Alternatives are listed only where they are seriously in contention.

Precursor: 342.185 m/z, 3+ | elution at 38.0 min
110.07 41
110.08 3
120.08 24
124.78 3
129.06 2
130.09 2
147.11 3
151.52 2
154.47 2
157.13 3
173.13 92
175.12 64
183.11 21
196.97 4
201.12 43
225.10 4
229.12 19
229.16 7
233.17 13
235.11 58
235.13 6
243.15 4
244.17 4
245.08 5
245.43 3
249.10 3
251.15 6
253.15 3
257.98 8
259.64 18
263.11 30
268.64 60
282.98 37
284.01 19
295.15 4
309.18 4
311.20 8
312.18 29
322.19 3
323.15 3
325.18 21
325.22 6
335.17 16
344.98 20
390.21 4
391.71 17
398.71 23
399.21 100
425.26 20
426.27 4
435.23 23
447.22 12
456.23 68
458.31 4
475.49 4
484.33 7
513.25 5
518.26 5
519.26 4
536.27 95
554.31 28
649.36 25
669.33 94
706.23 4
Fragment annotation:
* 175.12 = y1 +R
* 312.18 = y2 +H
* 425.26 = y3 +L
* 554.31 = y4 +E
* 669.33 = y5 +D
* 335.17 = y5++
* 391.71 = y6++ +L
* 435.23 = y7++ +S
* 295.15 = y2-NH3
* 110.07 = immonium H
Peptide: [+42.0106]-LSLDELHR, probability 0.90
Bonds covered: 7 of 7
Observed mass: 1023.533 Da

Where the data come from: Organism of origin: Homo sapiens. enzyme=trypsin. The data were collected using HCD fragmentation.